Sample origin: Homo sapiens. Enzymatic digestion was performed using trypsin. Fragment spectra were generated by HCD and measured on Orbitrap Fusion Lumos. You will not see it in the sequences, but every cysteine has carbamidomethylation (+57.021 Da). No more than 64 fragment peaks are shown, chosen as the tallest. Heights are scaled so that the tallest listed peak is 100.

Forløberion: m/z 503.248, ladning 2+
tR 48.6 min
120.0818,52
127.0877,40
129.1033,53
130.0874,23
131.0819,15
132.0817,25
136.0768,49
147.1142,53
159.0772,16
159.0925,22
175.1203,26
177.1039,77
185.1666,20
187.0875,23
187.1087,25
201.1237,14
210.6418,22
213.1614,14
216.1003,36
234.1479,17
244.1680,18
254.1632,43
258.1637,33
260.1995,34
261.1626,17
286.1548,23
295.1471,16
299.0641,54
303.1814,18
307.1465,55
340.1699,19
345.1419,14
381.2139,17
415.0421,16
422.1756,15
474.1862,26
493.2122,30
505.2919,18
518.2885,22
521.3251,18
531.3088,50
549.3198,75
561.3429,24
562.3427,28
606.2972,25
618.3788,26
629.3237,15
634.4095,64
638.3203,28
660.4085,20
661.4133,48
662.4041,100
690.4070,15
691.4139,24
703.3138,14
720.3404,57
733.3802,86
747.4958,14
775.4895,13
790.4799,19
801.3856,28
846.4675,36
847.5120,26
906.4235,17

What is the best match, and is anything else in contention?
* VWNLAN(deam)CK, 0.99

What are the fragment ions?
129.10: y1-H2O
130.09: y1-NH3
147.11: y1
159.09: immonium W
258.16: a2
286.15: b2
307.15: y2
422.18: y3
493.21: y4
606.30: y5
703.31: y6-NH3
720.34: y6
906.42: y7

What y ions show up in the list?
y1, y2, y3, y4, y5, y6 and y7.

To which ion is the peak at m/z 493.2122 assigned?
At m/z 493.2122 the ion is y4, which denotes the last 4 residues (ANCK), charge 1+.

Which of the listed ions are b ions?
b2.